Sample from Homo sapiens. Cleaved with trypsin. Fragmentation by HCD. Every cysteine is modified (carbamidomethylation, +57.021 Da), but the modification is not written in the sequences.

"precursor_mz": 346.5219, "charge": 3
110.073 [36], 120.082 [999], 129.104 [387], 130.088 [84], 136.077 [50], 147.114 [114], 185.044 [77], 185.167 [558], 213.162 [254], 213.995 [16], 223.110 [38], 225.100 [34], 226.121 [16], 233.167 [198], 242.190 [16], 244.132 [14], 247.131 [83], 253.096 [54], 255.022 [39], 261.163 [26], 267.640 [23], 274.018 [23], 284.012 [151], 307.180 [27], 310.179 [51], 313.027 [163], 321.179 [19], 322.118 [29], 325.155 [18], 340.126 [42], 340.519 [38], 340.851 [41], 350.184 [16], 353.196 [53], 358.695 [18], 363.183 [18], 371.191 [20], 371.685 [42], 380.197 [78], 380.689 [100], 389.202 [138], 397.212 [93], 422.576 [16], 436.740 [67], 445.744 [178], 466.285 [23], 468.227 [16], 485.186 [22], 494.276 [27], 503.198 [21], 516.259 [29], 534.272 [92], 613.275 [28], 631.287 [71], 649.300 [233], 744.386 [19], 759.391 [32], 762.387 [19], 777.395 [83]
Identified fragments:
- 147.114: y1 +K
- 310.179: y2 +Y
- 397.212: y3 +S
- 534.272: y4 +H
- 267.640: y4++
- 649.300: y5 +D
- 325.155: y5++
- 777.395: y6 +K
- 389.202: y6++
- 445.744: y7++ +L
- 261.163: b2 +FL
- 321.179: b5++ +KDH
- 129.104: y1-H2O
- 130.088: y1-NH3
- 516.259: y4-H2O
- 631.287: y5-H2O
- 759.391: y6-H2O
- 380.197: y6-H2O++
- 380.689: y6-NH3++
- 436.740: y7-H2O++
- 244.132: b4-NH3++
- 233.167: a2
- 340.519: parent-H2O+++
- 225.100: internal HS
- 242.190: internal LK
- 253.096: internal DH
- 322.118: internal DHS-H2O
- 340.126: internal DHS
- 468.227: internal KDHS
- 494.276: internal LKDH
- 110.073: imm H
- 120.082: imm F
- 136.077: imm Y
- 340.851: parent-H2O+++ isotope
Likeliest peptide: FLKDHSYK - 0.99
Modifications: none
Theoretical neutral mass: 1036.5342 Da
Explained intensity: 67%
Cleavages seen: 7 of 7
Source protein: Lethal(3)malignant brain tumor-like protein 2 (L3MBTL2, Q969R5)
Species: Homo sapiens
Neutral mass: 1036.544 Da
Order not shown by the fragments: none